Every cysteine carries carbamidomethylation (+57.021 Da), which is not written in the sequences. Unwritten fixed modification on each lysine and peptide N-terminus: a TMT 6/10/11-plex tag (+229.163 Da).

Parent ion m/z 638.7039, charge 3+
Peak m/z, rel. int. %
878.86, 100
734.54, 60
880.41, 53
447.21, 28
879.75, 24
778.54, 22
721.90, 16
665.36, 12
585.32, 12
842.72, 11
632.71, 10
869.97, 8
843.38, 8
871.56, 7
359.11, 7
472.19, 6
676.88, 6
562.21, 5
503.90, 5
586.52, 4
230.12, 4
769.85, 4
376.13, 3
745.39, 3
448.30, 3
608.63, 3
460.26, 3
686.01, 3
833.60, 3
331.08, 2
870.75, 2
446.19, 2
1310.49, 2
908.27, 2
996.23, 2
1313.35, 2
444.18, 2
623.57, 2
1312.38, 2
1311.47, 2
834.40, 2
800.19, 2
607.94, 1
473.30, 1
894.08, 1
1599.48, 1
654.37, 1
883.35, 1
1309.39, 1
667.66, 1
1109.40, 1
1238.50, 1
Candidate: EILCYSKDAK
Reliability: very strong
Mods: only the fixed ones
Bond coverage: 9 of 9
Measured neutral mass: 1913.090 Da
Residues whose order the peaks leave open: none
Identified fragments: 331.08: a1, 376.13: y1, 447.21: y2, 448.30: y2 13C, 460.26: y4++, 472.19: b2, 473.30: b2 13C, 503.90: y5++, 562.21: y3, 585.32: b3, 632.71: p-H2O+++, 665.36: y7++, 676.88: b7++, 721.90: y8++, 734.54: b8++, 745.39: b4, 778.54: y9++, 880.41: a5

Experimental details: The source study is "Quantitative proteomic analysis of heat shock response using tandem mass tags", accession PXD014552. Sample: Saccharomyces cerevisiae. Reduction (TCEP), alkylation (iodoacetamide), chloroform-methanol cleanup, trypsin digestion, Sep-Pak desalting, TMT 2-plex labelling, basic-pH C18 fractionation into super-fractions, nano-LC C18 on Orbitrap Fusion/Lumos with CID MS2 ion trap and SPS-HCD MS3 (multinotch). Conditions of this sample: run type: fraction series; method: TMT 2-plex, multinotch SPS-MS3, Orbitrap Fusion; fraction: fraction 2. MS2 resolution: low (0.5 m/z tolerance).